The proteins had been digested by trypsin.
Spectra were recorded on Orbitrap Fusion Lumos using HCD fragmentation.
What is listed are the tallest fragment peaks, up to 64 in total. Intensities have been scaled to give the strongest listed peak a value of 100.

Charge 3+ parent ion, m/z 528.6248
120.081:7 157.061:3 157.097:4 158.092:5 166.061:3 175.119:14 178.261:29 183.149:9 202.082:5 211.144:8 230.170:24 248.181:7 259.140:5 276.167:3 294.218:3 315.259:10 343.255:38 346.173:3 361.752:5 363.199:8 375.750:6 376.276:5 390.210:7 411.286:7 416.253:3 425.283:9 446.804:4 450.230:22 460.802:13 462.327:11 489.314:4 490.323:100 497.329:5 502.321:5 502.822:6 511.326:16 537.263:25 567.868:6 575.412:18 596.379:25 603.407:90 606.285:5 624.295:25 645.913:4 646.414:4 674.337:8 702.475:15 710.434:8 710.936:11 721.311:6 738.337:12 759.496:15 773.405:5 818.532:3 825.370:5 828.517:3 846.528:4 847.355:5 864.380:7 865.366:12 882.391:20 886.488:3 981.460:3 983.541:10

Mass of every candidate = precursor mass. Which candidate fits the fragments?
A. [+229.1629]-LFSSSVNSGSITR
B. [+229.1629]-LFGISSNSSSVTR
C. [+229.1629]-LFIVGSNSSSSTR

Candidate C. Matched b and y ion counts: 4 for A, 4 for B and 16 for C.

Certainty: very strong
Interpreted peaks:
490.323,b2
603.407,b3
343.255,b1
537.263,y5
624.295,y6
230.170,intact tag
450.230,y4
882.391,y9
575.412,a3
702.475,b4
759.496,b5
175.119,y1
865.366,y9-NH3
738.337,y7
462.327,a2
315.259,a1
363.199,y3
120.081,F immonium
864.380,y9-H2O
721.311,y7-NH3
202.082,int(SN)
825.370,y8
606.285,y6-H2O
158.092,y1-NH3
259.140,y2-NH3
846.528,b6
157.097,int(VG)
981.460,y10
828.517,b6-H2O
276.167,y2
818.532,a6
346.173,y3-NH3
Likely co-fragmented peptide: [+229.1629]-K[+229.1629]YVATLGVEVHPLVFHTNR (5+), giving y3 390.210, y5 674.337, y6 773.405, y7 886.488, y8 983.541